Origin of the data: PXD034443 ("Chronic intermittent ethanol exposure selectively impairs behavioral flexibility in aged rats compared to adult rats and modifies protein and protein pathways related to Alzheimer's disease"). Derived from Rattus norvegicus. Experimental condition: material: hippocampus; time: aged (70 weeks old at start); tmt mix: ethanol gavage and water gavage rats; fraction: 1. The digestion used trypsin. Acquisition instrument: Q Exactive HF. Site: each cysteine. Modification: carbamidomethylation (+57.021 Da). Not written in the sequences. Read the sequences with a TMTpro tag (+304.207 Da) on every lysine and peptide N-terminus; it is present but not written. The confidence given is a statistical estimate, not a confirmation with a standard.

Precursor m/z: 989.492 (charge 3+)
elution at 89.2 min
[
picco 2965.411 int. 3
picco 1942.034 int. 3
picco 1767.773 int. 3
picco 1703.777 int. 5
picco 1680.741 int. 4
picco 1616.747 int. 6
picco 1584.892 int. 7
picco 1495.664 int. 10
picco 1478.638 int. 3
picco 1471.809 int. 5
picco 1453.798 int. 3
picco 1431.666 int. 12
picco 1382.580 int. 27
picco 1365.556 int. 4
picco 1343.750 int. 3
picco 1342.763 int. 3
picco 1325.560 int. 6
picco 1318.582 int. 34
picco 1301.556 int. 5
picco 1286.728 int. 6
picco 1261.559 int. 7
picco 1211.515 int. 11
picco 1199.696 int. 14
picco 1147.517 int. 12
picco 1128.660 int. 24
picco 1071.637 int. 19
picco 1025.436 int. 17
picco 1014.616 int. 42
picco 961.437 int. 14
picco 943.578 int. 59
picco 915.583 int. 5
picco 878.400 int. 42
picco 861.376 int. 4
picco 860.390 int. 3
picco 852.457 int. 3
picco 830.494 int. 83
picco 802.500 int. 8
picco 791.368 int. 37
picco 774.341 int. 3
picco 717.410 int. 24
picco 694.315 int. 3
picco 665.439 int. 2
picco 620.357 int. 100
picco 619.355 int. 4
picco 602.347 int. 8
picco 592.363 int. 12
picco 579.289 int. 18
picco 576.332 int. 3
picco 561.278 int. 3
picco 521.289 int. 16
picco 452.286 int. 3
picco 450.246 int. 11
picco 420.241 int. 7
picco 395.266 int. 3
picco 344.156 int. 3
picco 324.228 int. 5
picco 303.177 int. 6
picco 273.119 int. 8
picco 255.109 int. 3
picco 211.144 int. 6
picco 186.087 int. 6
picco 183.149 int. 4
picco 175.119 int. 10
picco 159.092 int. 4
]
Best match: DTVPLLAGGASGQLGNWM(+15.99)SPDEFQR
Match probability: 99%
Modifications: oxidation on M18
Molecular formula: C123[13C]7H201N33[15N]2O42S
Calculated monoisotopic mass: 2965.4565 Da
Intensity explained: 97%
Measured neutral mass: 2965.454 Da
Residues the ladder does not order: none
Assignments:
| m/z | ion |
|---|---|
| 159.092 | imm W |
| 175.119 | y1 |
| 183.149 | internal PL-CO |
| 186.087 | internal GQ |
| 211.144 | internal PL |
| 255.109 | internal SGQ-H2O |
| 273.119 | internal SGQ |
| 303.177 | y2 |
| 324.228 | internal PLL |
| 344.156 | internal ASGQ |
| 395.266 | internal PLLA |
| 420.241 | b1 |
| 450.246 | y3 |
| 452.286 | internal PLLAG |
| 521.289 | b2 |
| 561.278 | y4-H2O |
| 579.289 | y4 |
| 592.363 | a3 |
| 602.347 | b3-H2O |
| 620.357 | b3 |
| 694.315 | y5 |
| 717.410 | b4 |
| 774.341 | y6-NH3 |
| 791.368 | y6 |
| 802.500 | a5 |
| 830.494 | b5 |
| 860.390 | y7-H2O |
| 861.376 | y7-NH3 |
| 878.400 | y7 |
| 915.583 | a6 |
| 943.578 | b6 |
| 961.437 | y8-CH4SO |
| 1014.616 | b7 |
| 1025.436 | y8 |
| 1071.637 | b8 |
| 1128.660 | b9 |
| 1147.517 | y9-CH4SO |
| 1199.696 | b10 |
| 1211.515 | y9 |
| 1261.559 | y10-CH4SO |
| 1286.728 | b11 |
| 1318.582 | y11-CH4SO |
| 1325.560 | y10 |
| 1343.750 | b12 |
| 1365.556 | y11-NH3 |
| 1382.580 | y11 |
| 1431.666 | y12-CH4SO |
| 1453.798 | b13-H2O |
| 1471.809 | b13 |
| 1478.638 | y12-NH3 |
| 1495.664 | y12 |
| 1584.892 | b14 |
| 1616.747 | y14-CH4SO |
| 1680.741 | y14 |
| 1703.777 | y15-CH4SO |
| 1767.773 | y15 |
| 1942.034 | b17 |